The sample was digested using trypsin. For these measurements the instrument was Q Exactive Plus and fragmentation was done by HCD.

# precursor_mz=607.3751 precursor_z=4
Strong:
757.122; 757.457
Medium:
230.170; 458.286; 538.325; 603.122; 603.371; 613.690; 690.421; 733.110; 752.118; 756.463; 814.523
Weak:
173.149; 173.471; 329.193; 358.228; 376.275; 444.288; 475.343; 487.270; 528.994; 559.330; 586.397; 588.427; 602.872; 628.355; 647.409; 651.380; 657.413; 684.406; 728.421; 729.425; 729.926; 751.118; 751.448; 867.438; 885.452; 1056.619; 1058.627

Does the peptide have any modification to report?
Yes - a TMT 6/10/11-plex tag on the N-terminus, a TMT 6/10/11-plex tag on K4, a TMT 6/10/11-plex tag on K8 and a TMT 6/10/11-plex tag on K13.

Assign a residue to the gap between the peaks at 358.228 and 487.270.
It works out to 129.042, which fits glutamate (E) (residue mass 129.043).

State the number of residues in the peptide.
13 residues in total.

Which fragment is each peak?
376.275	y1
475.343	y2
588.427	y3
814.523	y5
586.397	y6^2
756.463	y9^2
647.409	y11^3
690.421	y12^3
358.228	b1
487.270	b2
458.286	b4^2
628.355	b7^2
538.325	b8^3
613.690	b10^3
651.380	b11^3
684.406	b12^3
602.872	parent-H2O^4
603.122	parent-NH3^4
230.170	whole tag
603.371	parent-NH3^4 M+1

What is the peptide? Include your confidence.
(tmt)-QEAK(tmt)PNEK(tmt)PELVK(tmt) (prob. 0.99)

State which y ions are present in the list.
y1, y2, y3, y5, y6, y9, y11 and y12.

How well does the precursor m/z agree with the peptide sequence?
The calculated m/z is 607.3752, so the error is -0.1 ppm.